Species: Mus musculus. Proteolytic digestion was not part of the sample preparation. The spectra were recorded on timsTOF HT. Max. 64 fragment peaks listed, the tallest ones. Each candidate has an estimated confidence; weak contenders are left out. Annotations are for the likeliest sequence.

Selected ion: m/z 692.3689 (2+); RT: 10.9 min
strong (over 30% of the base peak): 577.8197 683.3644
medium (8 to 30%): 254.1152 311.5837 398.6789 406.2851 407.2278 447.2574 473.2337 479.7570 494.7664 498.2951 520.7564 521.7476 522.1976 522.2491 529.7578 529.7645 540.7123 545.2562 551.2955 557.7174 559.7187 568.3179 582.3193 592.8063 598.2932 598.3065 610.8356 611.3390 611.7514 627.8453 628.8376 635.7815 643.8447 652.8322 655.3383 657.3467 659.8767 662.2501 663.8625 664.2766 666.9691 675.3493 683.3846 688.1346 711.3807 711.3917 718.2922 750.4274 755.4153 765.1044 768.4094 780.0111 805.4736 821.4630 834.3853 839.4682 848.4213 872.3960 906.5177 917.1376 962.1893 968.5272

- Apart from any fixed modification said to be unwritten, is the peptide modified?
  No.

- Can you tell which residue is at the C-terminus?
  Tyrosine (Y)

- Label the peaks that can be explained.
  598.2932: y4
711.3807: y5 +L
839.4682: y6 +K
968.5272: y7 +E
627.8453: y10^2 +TGK
545.2562: b5
568.3179: y9-H2O^2
655.3383: b6-H2O
683.3644: p-H2O^2

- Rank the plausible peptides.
  ETGKEKLPRYY (prob. 0.99)

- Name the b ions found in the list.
  b5.

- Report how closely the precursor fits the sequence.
  m/z (calc) = 692.3670; error = +2.8 ppm.

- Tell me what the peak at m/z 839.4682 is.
  Assignment for m/z 839.4682: y6, i.e. the last 6 residues (KLPRYY), charge 1+.